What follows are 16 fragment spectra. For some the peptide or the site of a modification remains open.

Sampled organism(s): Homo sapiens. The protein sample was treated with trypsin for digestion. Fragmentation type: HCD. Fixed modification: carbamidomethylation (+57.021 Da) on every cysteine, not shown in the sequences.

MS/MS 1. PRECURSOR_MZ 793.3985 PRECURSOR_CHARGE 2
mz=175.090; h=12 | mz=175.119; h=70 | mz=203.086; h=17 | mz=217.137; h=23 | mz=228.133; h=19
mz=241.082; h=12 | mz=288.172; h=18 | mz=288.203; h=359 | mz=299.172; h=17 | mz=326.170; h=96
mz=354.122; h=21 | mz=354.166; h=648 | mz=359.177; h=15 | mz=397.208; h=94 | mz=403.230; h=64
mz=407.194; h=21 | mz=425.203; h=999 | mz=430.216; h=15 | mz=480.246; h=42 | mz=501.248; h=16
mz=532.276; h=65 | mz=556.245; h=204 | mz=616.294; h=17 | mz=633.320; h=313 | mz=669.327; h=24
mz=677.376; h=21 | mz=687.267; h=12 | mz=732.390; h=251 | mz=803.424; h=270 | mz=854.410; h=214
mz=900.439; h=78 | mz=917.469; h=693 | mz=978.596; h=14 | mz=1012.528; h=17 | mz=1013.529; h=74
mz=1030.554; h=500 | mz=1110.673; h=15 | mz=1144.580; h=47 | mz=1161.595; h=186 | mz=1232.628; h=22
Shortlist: {"(-17.03)-QELAMLNAVTEDLR": 0.99}
Calculated mass: 1584.7818 Da
Intensity explained: 95%
Source protein: Scavenger receptor class A member 5 (SCARA5, Q6ZMJ2)
Residues the ladder does not order: Q1-E2
Peak annotations: 175.090 internal-AM-28; 175.119 y1; 203.086 internal-AM; 228.133 internal-LN; 241.082 b2; 288.203 y2; 299.172 internal-LNA; 326.170 a3; 354.166 b3; 359.177 internal-MLN; 397.208 a4; 403.230 y3; 407.194 b4-18; 425.203 b4; 532.276 y4; 556.245 b5; 616.294 y5-17; 633.320 y5; 669.327 b6; 732.390 y6; 803.424 y7; 854.410 b8; 900.439 y8-17; 917.469 y8; 1013.529 y9-17; 1030.554 y9; 1161.595 y10; 1232.628 y11

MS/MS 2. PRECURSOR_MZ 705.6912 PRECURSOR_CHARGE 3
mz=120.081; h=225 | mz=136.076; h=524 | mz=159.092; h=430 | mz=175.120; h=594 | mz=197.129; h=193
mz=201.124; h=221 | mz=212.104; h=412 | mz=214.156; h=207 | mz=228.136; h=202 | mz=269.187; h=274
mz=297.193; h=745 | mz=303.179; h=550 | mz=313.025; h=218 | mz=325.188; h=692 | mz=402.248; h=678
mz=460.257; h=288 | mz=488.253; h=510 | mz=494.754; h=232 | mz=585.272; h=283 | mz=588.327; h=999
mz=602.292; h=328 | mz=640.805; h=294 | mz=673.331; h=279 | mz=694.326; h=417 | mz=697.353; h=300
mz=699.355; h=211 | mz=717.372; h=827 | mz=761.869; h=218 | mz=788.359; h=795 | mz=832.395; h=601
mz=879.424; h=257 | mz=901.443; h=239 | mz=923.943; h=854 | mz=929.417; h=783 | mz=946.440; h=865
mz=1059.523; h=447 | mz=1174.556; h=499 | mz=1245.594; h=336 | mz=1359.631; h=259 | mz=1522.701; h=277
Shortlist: {"(+42.01)-IIPGGIYNADLNDEWVQR": 0.99}
Calculated mass: 2114.0433 Da
Intensity explained: 69%
Source protein: Cystatin-SN (CST1, P01037)
Residues the ladder does not order: I1-I2, P3-I6
Peak annotations: 136.076 Imm-Y; 159.092 Imm-W; 175.120 y1; 212.104 internal-PGG; 228.136 internal-LN; 269.187 b2; 303.179 y2; 325.188 internal-IPGG; 402.248 y3; 488.253 internal-PGGIY; 588.327 y4; 602.292 internal-PGGIYN; 699.355 y5-18; 717.372 y5; 832.395 y6; 923.943 y16^2; 929.417 y7-17; 946.440 y7; 1059.523 y8; 1174.556 y9; 1245.594 y10; 1359.631 y11; 1522.701 y12

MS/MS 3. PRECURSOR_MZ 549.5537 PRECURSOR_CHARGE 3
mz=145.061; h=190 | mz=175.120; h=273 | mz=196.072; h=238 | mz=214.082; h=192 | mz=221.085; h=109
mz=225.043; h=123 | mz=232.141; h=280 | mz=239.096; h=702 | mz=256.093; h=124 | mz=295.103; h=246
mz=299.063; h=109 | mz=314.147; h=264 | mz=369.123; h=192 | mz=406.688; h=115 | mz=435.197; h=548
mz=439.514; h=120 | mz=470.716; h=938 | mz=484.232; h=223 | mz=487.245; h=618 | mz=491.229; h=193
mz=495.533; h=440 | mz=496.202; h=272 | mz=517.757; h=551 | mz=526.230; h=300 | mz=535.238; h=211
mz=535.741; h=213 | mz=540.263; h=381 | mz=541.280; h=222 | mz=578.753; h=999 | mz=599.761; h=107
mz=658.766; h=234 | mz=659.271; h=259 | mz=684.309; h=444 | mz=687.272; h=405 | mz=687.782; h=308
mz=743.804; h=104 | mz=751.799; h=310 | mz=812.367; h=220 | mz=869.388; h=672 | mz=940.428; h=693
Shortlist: {"(+42.01)-GSSGCSEAGGAGHEEGR": 0.99}
Calculated mass: 1645.6387 Da
Intensity explained: 53%
Source protein: (E3-independent) E2 ubiquitin-conjugating enzyme (UBE2O, Q9C0C9)
Residues the ladder does not order: G1-G4, G10-A11, H13-E15
Peak annotations: 145.061 internal-SG; 175.120 y1; 232.141 y2; 256.093 b3-18; 314.147 y5^2; 406.688 y8^2; 435.197 y9^2; 470.716 y10^2; 526.230 y11-18^2; 535.238 y11^2; 535.741 y11^2 isotope; 578.753 y12^2; 658.766 y13^2; 659.271 y13^2 isotope; 684.309 y6; 812.367 y8; 869.388 y9; 940.428 y10

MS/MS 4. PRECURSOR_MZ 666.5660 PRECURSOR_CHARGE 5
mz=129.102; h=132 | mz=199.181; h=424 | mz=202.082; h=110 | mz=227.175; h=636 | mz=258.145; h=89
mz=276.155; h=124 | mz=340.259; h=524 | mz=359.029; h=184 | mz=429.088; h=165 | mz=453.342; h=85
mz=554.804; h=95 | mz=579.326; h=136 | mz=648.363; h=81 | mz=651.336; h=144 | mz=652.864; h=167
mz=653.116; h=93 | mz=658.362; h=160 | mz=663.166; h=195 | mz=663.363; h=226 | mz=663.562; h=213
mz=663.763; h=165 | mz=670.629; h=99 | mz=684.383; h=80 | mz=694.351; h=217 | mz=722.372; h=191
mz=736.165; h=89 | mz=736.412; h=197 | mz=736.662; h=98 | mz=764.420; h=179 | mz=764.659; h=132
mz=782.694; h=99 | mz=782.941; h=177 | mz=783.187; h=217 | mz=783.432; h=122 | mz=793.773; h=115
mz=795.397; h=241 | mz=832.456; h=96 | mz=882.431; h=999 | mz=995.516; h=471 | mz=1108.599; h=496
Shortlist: {"SNSVHAKQVAEKLEAFLGRKGDKLAFVEEK": 0.60}
Peak annotations: 129.102 y1-18; 202.082 b2; 258.145 y2-18; 276.155 y2; 651.336 y5; 663.166 precursor-17^5; 663.363 precursor-17^5 isotope; 663.562 precursor-17^5 2nd isotope; 663.763 precursor-17^5 3rd isotope; 722.372 y6

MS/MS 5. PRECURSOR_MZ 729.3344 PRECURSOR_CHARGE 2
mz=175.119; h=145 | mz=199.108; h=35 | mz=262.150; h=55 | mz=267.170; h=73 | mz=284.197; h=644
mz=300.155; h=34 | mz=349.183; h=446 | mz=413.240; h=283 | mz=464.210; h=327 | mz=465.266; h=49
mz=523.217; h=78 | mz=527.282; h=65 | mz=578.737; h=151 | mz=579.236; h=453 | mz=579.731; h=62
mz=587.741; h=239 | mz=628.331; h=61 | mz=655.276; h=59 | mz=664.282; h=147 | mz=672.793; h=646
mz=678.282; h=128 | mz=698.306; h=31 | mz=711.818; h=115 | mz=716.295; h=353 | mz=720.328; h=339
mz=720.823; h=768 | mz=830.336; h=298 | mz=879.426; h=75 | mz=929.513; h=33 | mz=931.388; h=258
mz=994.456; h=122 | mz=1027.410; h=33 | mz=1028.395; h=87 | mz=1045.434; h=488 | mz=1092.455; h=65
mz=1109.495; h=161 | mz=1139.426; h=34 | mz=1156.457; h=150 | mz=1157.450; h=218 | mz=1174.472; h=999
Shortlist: {"(+42.01)-LKENTNHDDSSR": 0.95}
Calculated mass: 1456.6542 Da
Intensity explained: 84%
Source protein: Chromodomain-helicase-DNA-binding protein 1 (CHD1, O14646)
Residues the ladder does not order: L1-K2
Peak annotations: 175.119 y1; 262.150 y2; 267.170 b2-17; 284.197 b2; 349.183 y3; 413.240 b3; 464.210 y4; 523.217 y9^2; 527.282 b4; 578.737 y10-18^2; 579.236 y5; 587.741 y10^2; 628.331 b5; 716.295 y6; 720.328 precursor-18^2; 720.823 precursor-17^2; 830.336 y7; 879.426 b7; 931.388 y8; 994.456 b8; 1027.410 y9-18; 1028.395 y9-17; 1045.434 y9; 1092.455 b9-17; 1109.495 b9; 1156.457 y10-18; 1157.450 y10-17; 1174.472 y10

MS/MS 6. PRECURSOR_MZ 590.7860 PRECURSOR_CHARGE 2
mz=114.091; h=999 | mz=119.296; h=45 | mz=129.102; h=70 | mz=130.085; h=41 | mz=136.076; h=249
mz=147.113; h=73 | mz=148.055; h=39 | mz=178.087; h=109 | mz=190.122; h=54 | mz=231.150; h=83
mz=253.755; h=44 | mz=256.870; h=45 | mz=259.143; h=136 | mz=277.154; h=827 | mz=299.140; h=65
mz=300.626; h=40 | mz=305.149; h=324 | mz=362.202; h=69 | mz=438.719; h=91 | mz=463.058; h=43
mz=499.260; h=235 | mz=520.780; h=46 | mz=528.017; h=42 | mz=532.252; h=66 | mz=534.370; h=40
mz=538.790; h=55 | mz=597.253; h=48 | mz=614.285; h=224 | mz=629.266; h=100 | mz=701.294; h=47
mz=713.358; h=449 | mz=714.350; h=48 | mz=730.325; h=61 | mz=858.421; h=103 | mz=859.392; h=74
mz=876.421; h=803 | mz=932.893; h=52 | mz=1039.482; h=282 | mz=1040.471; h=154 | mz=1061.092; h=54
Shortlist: {"(+42.01)-VYYVDHNTK": 0.99}
Calculated mass: 1179.5560 Da
Intensity explained: 78%
Source protein: NEDD4-like E3 ubiquitin-protein ligase WWP2 (WWP2, O00308)
Residues the ladder does not order: N7-T8
Peak annotations: 114.091 a1; 129.102 y1-18; 130.085 y1-17; 136.076 Imm-Y; 147.113 y1; 277.154 a2; 299.140 y5-17^2; 305.149 b2; 362.202 y3; 438.719 y7^2; 499.260 y4; 597.253 y5-17; 614.285 y5; 713.358 y6; 858.421 y7-18; 859.392 y7-17; 876.421 y7; 1039.482 y8

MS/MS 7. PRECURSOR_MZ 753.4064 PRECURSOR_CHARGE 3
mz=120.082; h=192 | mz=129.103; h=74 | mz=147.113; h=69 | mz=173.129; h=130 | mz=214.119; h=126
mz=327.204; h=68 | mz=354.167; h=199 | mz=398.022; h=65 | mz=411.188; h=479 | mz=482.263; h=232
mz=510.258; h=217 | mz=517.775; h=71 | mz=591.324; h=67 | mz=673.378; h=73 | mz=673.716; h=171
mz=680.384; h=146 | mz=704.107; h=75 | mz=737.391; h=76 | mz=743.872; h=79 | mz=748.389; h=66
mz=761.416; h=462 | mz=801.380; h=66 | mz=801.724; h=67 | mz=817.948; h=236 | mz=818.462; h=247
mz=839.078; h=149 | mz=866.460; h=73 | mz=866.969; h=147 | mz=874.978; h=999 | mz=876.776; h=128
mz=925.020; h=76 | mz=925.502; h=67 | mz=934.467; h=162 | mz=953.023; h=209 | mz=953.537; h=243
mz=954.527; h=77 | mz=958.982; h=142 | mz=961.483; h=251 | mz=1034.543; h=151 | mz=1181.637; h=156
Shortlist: {"(-17.03)-QELGVNLYEVQQHLVHLQK": 0.90}
Calculated mass: 2257.1855 Da
Intensity explained: 54%
Source protein: Coiled-coil domain-containing protein 40 (CCDC40, Q4G0X9)
Residues the ladder does not order: Q1-E2, N6-L7, Y8-Q18
Peak annotations: 129.103 y1-18; 147.113 y1; 214.119 internal-VN; 327.204 internal-VNL; 354.167 b3; 411.188 b4; 482.263 a5; 510.258 b5; 673.378 y17^3; 673.716 y17^3 isotope; 737.391 b7; 761.416 y12^2; 866.460 y14-17^2; 866.969 y14-17^2 isotope; 874.978 y14^2; 953.023 y16^2

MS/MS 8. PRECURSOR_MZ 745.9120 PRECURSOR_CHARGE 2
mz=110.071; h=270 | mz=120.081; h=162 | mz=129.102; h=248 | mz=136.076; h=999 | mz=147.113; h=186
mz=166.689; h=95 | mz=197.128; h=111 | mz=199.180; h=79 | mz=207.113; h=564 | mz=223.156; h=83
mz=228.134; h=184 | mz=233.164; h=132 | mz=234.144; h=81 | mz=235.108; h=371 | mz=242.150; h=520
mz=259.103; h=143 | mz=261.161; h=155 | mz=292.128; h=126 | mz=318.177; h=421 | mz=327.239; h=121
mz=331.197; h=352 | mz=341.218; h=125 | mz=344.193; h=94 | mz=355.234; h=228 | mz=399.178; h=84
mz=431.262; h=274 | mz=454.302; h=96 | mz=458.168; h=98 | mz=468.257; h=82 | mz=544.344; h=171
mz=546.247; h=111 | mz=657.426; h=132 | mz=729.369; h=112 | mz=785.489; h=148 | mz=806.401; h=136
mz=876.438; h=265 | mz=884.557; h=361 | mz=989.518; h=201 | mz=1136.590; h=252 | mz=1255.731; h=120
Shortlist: {"YAGSN(+0.98)IVQLLIGNK": 0.95, "YAGSNIVQLLIGNK via the M+1 peak": 0.05}
Calculated mass: 1489.8140 Da
Intensity explained: 52%
Source protein: Ras-related protein Rab-43 (RAB43, Q86YS6)
Residues the ladder does not order: Y1-A2, S4-I6, G12-N13
Peak annotations for the leading candidate: 129.102 y1-18; 136.076 Imm-Y; 147.113 y1; 207.113 a2; 228.134 internal-VQ; 235.108 b2; 292.128 b3; 318.177 y3; 341.218 internal-IVQ; 431.262 y4; 454.302 internal-IVQL; 544.344 y5; 657.426 y6; 785.489 y7; 884.557 y8
Probable co-eluting peptide: AGLLFIFNFHPSK [z=2] - 234.144 y2; 242.150 b3; 331.197 y3; 355.234 b4; 468.257 y4; 729.369 y6; 876.438 y7; 989.518 y8; 1136.590 y9

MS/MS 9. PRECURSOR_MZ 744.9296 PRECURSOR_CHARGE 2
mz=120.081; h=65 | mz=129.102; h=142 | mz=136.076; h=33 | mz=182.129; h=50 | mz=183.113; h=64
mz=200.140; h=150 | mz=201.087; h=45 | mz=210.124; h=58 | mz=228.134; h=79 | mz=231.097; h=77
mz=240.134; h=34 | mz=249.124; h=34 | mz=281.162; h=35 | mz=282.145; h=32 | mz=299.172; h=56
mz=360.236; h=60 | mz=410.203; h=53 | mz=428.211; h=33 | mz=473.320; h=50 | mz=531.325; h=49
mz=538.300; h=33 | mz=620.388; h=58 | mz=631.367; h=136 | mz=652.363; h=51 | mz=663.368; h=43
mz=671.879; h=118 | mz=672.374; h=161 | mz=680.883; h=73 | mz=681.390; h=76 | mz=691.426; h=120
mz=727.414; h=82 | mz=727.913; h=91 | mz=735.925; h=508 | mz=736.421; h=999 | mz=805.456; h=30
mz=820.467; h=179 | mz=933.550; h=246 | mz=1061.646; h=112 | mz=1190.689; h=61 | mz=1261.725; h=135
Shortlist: {"QVAEKLEAFLGRK": 0.99}
Calculated mass: 1487.8460 Da
Intensity explained: 82%
Source protein: Sentrin-specific protease 8 (SENP8, Q96LD8)
Residues the ladder does not order: Q1-V2, G11-R12
Peak annotations: 120.081 Imm-F; 129.102 y1-18; 200.140 a2; 201.087 internal-AE; 210.124 b2-18; 228.134 b2; 281.162 b3-18; 282.145 b3-17; 299.172 b3; 360.236 y3; 410.203 b4-18; 428.211 b4; 473.320 y4; 531.325 y9^2; 538.300 b5-18; 620.388 y5; 631.367 y11^2; 652.363 b6-17; 663.368 b12-17^2; 671.879 b12^2; 691.426 y6; 735.925 precursor-18^2; 736.421 precursor-17^2; 820.467 y7; 933.550 y8; 1061.646 y9; 1190.689 y10; 1261.725 y11

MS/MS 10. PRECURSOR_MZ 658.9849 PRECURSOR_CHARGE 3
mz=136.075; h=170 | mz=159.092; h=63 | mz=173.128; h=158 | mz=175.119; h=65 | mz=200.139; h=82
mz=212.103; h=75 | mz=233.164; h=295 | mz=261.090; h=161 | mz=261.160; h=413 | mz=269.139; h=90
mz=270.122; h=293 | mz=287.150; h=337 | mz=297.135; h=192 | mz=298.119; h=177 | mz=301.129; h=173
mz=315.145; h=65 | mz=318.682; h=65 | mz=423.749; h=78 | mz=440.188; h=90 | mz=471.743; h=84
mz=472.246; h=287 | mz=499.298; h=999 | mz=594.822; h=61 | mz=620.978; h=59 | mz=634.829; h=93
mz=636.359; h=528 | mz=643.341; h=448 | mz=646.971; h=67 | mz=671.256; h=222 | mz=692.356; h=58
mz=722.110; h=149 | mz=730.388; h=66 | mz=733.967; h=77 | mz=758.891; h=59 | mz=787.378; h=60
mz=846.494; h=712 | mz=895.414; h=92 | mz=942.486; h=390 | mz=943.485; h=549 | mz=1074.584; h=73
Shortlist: {"QWMENPNNNPIHPNLR via the M+1 peak": 0.90}
Calculated mass: 1972.9326 Da
Intensity explained: 54%
Source protein: Aminopeptidase N (ANPEP, P15144)
Residues the ladder does not order: Q1-W2, M3-N5, P6-N7, P10-I11, P13-L15
Peak annotations: 159.092 Imm-W; 175.119 y1; 212.103 internal-NP; 261.090 internal-ME; 287.150 a2; 297.135 b2-18; 298.119 b2-17; 315.145 b2; 318.682 y5^2; 423.749 y7^2; 440.188 internal-NPNN; 499.298 y4; 634.829 y11-17^2; 636.359 y5; 643.341 y11^2; 671.256 b5-18; 846.494 y7; 1074.584 y9

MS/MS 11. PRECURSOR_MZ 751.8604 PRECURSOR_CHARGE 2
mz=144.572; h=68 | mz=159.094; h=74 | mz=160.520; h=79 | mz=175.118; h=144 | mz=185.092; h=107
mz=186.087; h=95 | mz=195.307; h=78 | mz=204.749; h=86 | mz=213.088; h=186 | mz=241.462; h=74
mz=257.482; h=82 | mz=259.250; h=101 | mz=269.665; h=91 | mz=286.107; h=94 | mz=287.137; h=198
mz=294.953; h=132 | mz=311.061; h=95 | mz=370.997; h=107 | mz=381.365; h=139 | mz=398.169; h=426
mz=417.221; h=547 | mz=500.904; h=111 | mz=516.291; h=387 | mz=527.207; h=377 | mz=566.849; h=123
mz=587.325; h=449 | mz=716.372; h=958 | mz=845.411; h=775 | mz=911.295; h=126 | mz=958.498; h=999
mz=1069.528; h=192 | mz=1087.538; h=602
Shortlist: {"(+42.01)-STGQELEEAVQNR": 0.99}
Calculated mass: 1501.7009 Da
Intensity explained: 78%
Source protein: Annexin A9 (ANXA9, O76027)
Residues the ladder does not order: S1-Q4, Q11-N12
Peak annotations: 175.118 y1; 186.087 internal-GQ; 213.088 b2-18; 287.137 internal-TGQ; 398.169 b4-18; 417.221 y3; 516.291 y4; 527.207 b5-18; 587.325 y5; 716.372 y6; 845.411 y7; 958.498 y8; 1069.528 y9-18; 1087.538 y9

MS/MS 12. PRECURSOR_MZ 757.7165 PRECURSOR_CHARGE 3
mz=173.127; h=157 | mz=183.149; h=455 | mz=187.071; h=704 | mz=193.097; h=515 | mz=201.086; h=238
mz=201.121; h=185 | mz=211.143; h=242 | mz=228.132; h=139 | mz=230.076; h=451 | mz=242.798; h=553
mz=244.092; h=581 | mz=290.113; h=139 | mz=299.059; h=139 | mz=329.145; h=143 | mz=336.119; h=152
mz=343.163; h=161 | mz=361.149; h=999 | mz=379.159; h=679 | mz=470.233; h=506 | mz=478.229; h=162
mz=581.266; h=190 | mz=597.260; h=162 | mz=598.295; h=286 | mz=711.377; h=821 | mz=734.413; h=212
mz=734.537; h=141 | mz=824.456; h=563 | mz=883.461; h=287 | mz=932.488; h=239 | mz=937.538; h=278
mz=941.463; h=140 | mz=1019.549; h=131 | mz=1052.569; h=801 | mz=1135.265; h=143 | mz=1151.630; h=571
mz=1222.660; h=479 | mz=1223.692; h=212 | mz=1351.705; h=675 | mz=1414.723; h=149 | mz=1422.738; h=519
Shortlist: {"ADGYVDNLAEAVDLLLQHADK via the M+1 peak": 0.90}
Calculated mass: 2269.1226 Da
Intensity explained: 58%
Source protein: Phospholysine phosphohistidine inorganic pyrophosphate phosphatase (LHPP, Q9H008)
Residues the ladder does not order: A1-D2, V5-L8, H18-K21
Peak annotations: 187.071 b2; 201.086 internal-AE; 228.132 internal-NL; 230.076 internal-DN; 244.092 b3; 329.145 internal-VDN; 336.119 internal-DGY; 470.233 y4; 581.266 y5-17; 598.295 y5; 711.377 y6; 824.456 y7; 932.488 y17^2; 937.538 y8; 1052.569 y9; 1151.630 y10; 1222.660 y11; 1351.705 y12; 1422.738 y13

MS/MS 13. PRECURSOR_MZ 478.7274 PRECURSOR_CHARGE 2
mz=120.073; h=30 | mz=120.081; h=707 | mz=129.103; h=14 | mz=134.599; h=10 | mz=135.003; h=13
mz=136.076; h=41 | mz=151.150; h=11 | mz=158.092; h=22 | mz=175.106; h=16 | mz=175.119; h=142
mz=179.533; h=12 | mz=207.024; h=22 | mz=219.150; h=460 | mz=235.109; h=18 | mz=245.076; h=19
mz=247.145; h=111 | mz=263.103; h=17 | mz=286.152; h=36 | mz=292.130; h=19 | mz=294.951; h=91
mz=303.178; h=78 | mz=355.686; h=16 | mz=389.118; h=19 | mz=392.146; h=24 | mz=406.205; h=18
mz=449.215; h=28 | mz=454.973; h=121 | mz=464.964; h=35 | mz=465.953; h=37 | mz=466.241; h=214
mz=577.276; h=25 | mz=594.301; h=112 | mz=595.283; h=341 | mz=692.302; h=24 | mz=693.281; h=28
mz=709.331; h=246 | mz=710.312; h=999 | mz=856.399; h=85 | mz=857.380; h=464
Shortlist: {"VFDQ(+0.98)YQR": 0.99}
Calculated mass: 955.4399 Da
Intensity explained: 81%
Source protein: Annexin A9 (ANXA9, O76027)
Residues the ladder does not order: none
Peak annotations: 120.081 Imm-F; 136.076 Imm-Y; 158.092 y1-17; 175.119 y1; 219.150 a2; 235.109 internal-FD-28; 245.076 internal-DQ(+0.98); 247.145 b2; 263.103 internal-FD; 286.152 y2-17; 292.130 internal-YQ; 303.178 y2; 392.146 internal-FDQ(+0.98); 449.215 y3-17; 466.241 y3; 577.276 y4-18; 595.283 y4; 692.302 y5-18; 693.281 y5-17; 710.312 y5; 857.380 y6

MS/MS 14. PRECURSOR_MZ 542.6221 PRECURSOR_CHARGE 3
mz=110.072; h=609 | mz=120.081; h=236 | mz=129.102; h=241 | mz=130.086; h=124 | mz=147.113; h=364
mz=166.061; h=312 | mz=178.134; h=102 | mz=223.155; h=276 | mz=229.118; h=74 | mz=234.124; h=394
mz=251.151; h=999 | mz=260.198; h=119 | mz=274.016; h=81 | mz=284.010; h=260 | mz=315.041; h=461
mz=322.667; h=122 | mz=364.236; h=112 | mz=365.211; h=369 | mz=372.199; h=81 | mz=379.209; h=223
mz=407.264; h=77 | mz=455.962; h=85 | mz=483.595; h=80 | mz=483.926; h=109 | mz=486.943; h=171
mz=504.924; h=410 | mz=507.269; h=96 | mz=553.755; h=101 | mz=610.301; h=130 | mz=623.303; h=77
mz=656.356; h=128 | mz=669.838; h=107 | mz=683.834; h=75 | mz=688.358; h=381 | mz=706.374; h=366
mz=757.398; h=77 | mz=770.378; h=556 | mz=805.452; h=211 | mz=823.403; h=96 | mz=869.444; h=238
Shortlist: {"LHLQQHVSM(+15.99)EFLK": 0.99}
Calculated mass: 1624.8395 Da
Intensity explained: 66%
Source protein: E3 ubiquitin-protein ligase TRIM69 (TRIM69, Q86WT6)
Residues the ladder does not order: Q4-H6, S8-E10
Peak annotations: 110.072 Imm-H; 120.081 Imm-F; 129.102 y1-18; 130.086 y1-17; 147.113 y1; 223.155 a2; 251.151 b2; 260.198 y2; 364.236 b3; 379.209 b6^2; 407.264 y3; 504.924 y12^3; 507.269 internal-HLQQ; 610.301 b10^2; 623.303 y10-17^2; 656.356 y11-64^2; 683.834 b11^2; 688.358 y11^2; 706.374 y6-64; 770.378 y6; 805.452 y7-64; 869.444 y7

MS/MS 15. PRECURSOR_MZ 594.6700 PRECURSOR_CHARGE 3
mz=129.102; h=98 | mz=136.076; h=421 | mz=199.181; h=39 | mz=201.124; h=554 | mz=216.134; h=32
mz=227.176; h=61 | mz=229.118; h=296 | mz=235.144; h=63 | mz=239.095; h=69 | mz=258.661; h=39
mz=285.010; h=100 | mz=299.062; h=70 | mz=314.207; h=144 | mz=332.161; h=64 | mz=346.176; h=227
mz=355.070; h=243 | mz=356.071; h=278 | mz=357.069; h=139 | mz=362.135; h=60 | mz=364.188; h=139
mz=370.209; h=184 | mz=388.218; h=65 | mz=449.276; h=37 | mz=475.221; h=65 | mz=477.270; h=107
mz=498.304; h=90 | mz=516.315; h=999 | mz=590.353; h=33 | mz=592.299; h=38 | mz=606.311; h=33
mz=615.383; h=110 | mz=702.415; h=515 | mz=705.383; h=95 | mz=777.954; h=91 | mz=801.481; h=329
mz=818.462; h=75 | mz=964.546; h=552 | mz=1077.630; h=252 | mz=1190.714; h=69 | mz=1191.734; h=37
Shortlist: {"VEYSLLIYVSVPGSKK": 0.90}
Calculated mass: 1780.9975 Da
Intensity explained: 76%
Source protein: Thioredoxin-interacting protein (TXNIP, Q9H3M7)
Residues the ladder does not order: V1-E2, Y3-L5, P12-K16
Peak annotations: 129.102 y1-18; 136.076 Imm-Y; 199.181 internal-LL-28; 201.124 a2; 216.134 internal-SK; 227.176 internal-LL; 229.118 b2; 258.661 y5^2; 314.207 internal-SLL; 364.188 a3; 370.209 internal-PGSK; 477.270 internal-YSLL; 498.304 y5-18; 516.315 y5; 592.299 b5; 615.383 y6; 702.415 y7; 705.383 b6; 801.481 y8; 818.462 b7; 964.546 y9; 1077.630 y10; 1190.714 y11

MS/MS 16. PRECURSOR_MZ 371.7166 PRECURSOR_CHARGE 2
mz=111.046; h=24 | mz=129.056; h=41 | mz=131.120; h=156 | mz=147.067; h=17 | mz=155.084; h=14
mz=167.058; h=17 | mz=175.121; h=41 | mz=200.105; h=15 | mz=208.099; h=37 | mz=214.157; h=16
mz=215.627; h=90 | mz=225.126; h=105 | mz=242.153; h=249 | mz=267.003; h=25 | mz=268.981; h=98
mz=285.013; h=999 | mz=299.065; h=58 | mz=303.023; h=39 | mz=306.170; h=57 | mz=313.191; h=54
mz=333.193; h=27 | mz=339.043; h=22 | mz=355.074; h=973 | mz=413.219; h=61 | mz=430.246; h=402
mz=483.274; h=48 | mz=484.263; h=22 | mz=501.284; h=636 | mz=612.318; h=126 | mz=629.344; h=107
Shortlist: {"LQAPGTR": 0.99}
Calculated mass: 741.4133 Da
Intensity explained: 45%
Source protein: Testis-specific protein 10-interacting protein (TSGA10IP, Q3SY00)
Residues the ladder does not order: G5-T6
Peak annotations: 155.084 internal-PG; 175.121 y1; 200.105 internal-QA; 214.157 a2; 215.627 y4^2; 225.126 b2-17; 242.153 b2; 306.170 y6-18^2; 313.191 b3; 333.193 y3; 413.219 y4-17; 430.246 y4; 483.274 y5-18; 501.284 y5; 612.318 y6-17; 629.344 y6